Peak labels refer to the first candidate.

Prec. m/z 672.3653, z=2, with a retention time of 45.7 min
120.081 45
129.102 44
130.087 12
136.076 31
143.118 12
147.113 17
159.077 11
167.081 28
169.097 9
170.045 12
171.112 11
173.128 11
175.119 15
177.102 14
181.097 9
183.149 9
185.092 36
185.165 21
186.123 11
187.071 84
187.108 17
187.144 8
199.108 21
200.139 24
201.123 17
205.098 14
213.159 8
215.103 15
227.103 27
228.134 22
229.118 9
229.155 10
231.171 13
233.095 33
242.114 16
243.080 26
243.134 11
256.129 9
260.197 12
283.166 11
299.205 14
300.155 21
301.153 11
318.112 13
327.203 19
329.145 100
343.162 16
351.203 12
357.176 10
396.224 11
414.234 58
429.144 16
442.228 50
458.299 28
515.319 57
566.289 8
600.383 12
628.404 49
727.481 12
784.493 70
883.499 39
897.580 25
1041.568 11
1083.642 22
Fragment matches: 129.10 y1-H2O | 130.09 y1-NH3 | 147.11 y1 | 233.10 a2 | 243.08 b2-H2O | 256.13 internal GPT | 260.20 y2 | 300.16 internal GEL | 318.11 b3 | 327.20 internal GVLG | 357.18 internal GELG | 429.14 b4-H2O | 458.30 y4 | 515.32 y5 | 628.40 y6 | 784.49 y8 | 897.58 y9 | 1083.64 y11
Likeliest peptide: EMGELGVLGPTIK
P(correct): 0.99
PTMs: none; Molecular formula: C59H102N14O19S; Theoretical neutral mass: 1342.7166 Da; Precursor error: -0.4 ppm; Share of listed intensity explained: 33%; Bonds covered: 9 of 12; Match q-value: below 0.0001; Protein: Glutaryl-CoA dehydrogenase, mitochondrial (Gcdh, Q60759); Protein positions: 99-111; Protein's organism: Mus musculus; Measured neutral mass: 1342.716 Da; Cleavage: one end was not made by the enzyme; Order taken from the database: E1-M2, G6-V7, P10-T11

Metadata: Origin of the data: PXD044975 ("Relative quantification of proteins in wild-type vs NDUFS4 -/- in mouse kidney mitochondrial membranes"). Species of origin: Mus musculus. Sample conditions: material: kidney mitochondrial membranes; genotype: Ndufs4 knockout (-/-); health: Leigh syndrome model; time: age 4-5 weeks. Proteolysis: trypsin. Instrument used: Q Exactive HF. Fragmentation used: HCD.